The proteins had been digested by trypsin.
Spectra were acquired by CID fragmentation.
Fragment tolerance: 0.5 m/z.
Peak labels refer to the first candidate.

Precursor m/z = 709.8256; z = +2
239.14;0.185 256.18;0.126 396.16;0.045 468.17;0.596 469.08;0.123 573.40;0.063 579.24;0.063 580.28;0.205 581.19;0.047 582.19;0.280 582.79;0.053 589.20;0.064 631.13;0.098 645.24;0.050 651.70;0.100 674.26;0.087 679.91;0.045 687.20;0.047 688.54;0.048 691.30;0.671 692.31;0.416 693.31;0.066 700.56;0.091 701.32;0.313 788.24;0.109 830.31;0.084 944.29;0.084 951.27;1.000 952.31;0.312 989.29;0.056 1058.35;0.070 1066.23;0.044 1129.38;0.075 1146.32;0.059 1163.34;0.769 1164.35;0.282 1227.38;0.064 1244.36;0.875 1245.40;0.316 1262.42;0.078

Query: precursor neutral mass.
By the relation M = (m/z − 1.00728) × 2, M is 1417.637 Da.

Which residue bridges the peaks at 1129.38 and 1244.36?
The gap comes to 114.98. The residue that fits is aspartate (D), residue mass 115.03.

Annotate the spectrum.
589.20 is y(5); 788.24 is y(7); 951.27 is y(8); 1066.23 is y(9); 1163.34 is y(10); 582.19 is y(10)^2; 256.18 is b(2); 468.17 is b(4); 631.13 is b(5); 830.31 is b(7); 944.29 is b(8); 1058.35 is b(9); 1129.38 is b(10); 1244.36 is b(11); 1146.32 is y(10)-17; 239.14 is b(2)-17; 1227.38 is b(11)-17; 674.26 is a(6); 651.70 is y(11)-18^2 or y(11)-17^2; 700.56 is precursor-18^2; 469.08 is b(4) isotope; 952.31 is y(8) isotope; 1164.35 is y(10) isotope; 1245.40 is b(11) isotope

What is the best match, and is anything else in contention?
VRPDM(diox)AQNNADR
Conf.: strong
Competing matches: n/a

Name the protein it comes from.
Antigen 43 (flu, P39180), residues 615 to 626.

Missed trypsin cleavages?
Zero missed sites.

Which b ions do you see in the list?
b2, b4, b5, b7, b8, b9, b10 and b11.